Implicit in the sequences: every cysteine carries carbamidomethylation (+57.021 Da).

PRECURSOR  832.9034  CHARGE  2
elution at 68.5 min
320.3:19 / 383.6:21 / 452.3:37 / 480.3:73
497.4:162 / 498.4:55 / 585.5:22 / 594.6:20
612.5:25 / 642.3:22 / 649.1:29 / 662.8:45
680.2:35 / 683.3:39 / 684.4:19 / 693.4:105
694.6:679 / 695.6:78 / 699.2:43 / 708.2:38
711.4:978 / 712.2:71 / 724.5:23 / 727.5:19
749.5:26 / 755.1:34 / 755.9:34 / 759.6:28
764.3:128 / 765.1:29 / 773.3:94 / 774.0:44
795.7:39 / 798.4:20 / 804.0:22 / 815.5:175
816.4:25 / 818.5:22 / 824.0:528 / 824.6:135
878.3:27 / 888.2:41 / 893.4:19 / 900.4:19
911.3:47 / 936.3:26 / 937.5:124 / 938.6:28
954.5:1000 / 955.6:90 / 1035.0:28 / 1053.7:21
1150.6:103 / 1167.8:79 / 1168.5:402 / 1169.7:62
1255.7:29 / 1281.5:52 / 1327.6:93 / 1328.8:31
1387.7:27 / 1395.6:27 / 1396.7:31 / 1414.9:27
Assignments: 954.5 -> b9; 711.4 -> y6; 824.0 -> precursor-H2O²⁺; 1168.5 -> y10; 497.4 -> b5; 937.5 -> b9-NH3; 693.4 -> y6-H2O; 1150.6 -> y10-H2O; 1327.6 -> b12; 955.6 -> b9 iso1; 480.3 -> b5-NH3; 712.2 -> y6 iso1; 1169.7 -> y10 iso1; 498.4 -> b5 iso1; 1281.5 -> y11; 911.3 -> y8; 1396.7 -> b13-H2O; 1328.8 -> b12 iso1; 938.6 -> b9-NH3 iso1; 1414.9 -> b13; 1395.6 -> y12; 893.4 -> y8-H2O
Interpretation: LGVNLPCSLPFESMT
How sure: firm, 99%
Chemical formula: C73H117N17O23S2; Calculated mass: 1663.7950 Da; Precursor error: -1.6 ppm; Order not fixed by the main ion series: L1-V3, P6-C7, S8-L9, P10-E12, M14-T15

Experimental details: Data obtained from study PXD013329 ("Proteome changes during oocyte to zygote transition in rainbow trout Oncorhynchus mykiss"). Source organism: Oncorhynchus mykiss. The study measures proteome changes in rainbow trout eggs across the oocyte-to-zygote transition using label-free quantification. Eggs from six females were sampled unfertilized and at 50 min, 200 min and 15 h after fertilization. Recorded for this sample: material: egg; extract: 1% SDS lysate, in-gel trypsin digest. The peptides result from digestion with trypsin. Instrument and fragmentation method: LTQ Orbitrap Elite, CID. Fragments were measured at unit resolution, so match them within 0.5 m/z.